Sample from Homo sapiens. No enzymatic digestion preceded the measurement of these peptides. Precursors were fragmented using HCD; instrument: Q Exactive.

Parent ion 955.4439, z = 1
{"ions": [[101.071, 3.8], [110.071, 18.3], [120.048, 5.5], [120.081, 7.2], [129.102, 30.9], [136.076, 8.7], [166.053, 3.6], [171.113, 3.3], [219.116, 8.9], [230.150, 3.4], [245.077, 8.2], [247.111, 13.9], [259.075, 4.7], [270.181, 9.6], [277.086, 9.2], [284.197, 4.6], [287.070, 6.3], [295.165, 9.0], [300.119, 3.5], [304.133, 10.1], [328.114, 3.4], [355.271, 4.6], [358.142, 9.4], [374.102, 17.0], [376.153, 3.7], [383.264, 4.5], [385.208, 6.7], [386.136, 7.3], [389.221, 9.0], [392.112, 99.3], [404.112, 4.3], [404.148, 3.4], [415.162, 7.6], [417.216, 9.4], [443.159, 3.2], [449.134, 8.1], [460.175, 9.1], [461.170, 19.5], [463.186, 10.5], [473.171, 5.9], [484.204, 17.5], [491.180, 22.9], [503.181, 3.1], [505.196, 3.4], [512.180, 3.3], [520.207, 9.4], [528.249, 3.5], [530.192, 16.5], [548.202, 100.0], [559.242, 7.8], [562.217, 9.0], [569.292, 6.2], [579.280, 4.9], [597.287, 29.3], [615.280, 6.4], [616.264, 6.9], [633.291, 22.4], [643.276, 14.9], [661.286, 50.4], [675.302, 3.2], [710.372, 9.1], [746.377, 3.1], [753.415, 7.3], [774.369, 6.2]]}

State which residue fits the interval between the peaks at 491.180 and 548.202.
Taking the difference yields 57.022, in agreement with glycine (G), residue mass 57.021.

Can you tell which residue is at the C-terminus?
Tyrosine (Y).

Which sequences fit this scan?
DEM[Oxidation]VGIIY (99%)

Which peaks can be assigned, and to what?
295.165 [y2]; 245.077 [b2]; 392.112 [b3]; 491.180 [b4]; 548.202 [b5]; 661.286 [b6]; 774.369 [b7]; 328.114 [b3-CH4SO]; 473.171 [b4-H2O]; 484.204 [b5-CH4SO]; 530.192 [b5-H2O]; 597.287 [b6-CH4SO]; 643.276 [b6-H2O]; 710.372 [b7-CH4SO]; 463.186 [a4]; 520.207 [a5]; 633.291 [a6]; 746.377 [a7]; 171.113 [int. GI]; 219.116 [int. M[Oxidation]V-CO]; 247.111 [int. M[Oxidation]V]; 259.075 [int. EM[Oxidation]-H2O]; 270.181 [int. VGI]; 277.086 [int. EM[Oxidation]]; 284.197 [int. GII]; 304.133 [int. M[Oxidation]VG]; 358.142 [int. EM[Oxidation]V-H2O]; 376.153 [int. EM[Oxidation]V]; 383.264 [int. VGII]; 417.216 [int. M[Oxidation]VGI]; 136.076 [imm(Y)]

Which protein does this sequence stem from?
U5 small nuclear ribonucleoprotein 200 kDa helicase (SNRNP200, O75643), residues 95 to 102.

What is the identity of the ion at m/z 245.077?
Identity of m/z 245.077: b2 - the first 2 residues (DE), charge 1+.

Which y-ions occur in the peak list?
y2.